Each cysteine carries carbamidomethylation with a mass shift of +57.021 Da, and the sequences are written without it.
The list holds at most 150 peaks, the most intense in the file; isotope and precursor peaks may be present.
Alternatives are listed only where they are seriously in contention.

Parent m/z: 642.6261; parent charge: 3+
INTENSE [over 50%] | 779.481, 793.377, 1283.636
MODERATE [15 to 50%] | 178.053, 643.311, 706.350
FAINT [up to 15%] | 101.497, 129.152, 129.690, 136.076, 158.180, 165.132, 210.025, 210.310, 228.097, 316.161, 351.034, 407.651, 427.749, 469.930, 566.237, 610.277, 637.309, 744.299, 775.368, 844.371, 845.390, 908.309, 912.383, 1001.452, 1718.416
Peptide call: HQETM(+15.99)TPAGLSFFQCR
Confidence: 0.90
Alternative assignments: none in contention
Formula: C82H124N24O26S2
Calculated mass: 1924.8560 Da
Mass error: +0.2 ppm
Explained intensity: 19%
Bonds covered: 5 of 15
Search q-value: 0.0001
Source protein: Large ribosomal subunit protein mL38 (MRPL38, Q96DV4)
Position in protein: 307-322
Measured neutral mass: 1924.856 Da
What each peak is:
mz,ion
610.277,y4
744.299,b6
844.371,y6
912.383,b8
1283.636,y11

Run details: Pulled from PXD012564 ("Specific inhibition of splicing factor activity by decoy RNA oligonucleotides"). The sample originates from Homo sapiens. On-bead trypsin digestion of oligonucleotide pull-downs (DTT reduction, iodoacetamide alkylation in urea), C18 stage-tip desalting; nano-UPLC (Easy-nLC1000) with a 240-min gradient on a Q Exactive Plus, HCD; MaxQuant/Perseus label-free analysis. Conditions of this sample: strain: HEK293; material: nuclear extract; extract: biotinylated RNA oligonucleotide pull-down. Enzymatic digestion was performed using trypsin. These are deconvoluted peaks, so an ion of higher charge, the precursor included, can appear at its 1+ m/z.